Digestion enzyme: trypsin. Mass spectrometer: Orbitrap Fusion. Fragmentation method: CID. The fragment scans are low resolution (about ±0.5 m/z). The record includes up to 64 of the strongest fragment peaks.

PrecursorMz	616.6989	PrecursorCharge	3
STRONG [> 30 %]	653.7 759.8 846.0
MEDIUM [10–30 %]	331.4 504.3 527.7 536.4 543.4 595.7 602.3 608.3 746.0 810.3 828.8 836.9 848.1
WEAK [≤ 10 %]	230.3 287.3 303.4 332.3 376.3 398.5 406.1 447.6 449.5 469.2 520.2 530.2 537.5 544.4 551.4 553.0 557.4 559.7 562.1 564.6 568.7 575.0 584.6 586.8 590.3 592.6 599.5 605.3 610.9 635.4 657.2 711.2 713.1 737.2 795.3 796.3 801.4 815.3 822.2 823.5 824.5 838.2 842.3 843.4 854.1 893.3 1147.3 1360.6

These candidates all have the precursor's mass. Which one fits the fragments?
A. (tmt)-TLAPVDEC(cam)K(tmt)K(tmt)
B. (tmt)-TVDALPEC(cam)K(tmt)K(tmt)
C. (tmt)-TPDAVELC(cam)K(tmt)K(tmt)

Answer: C
Compare the matched b and y ions: 7 for A, 6 for B and 13 for C.

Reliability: very strong
Peak annotations:
y1+ +K(tmt): 376.3
y4++ +LC(cam)K(tmt): 504.3
y5++ +E: 568.7
y7++ +AV: 653.7
y8++ +D: 711.2
y9++ +P: 759.8
b1+ +(tmt)-T: 331.4
b3+ +PD: 543.4
b9++: 737.2
b6-H2O+: 824.5
a1+: 303.4
b3+ isotope: 544.4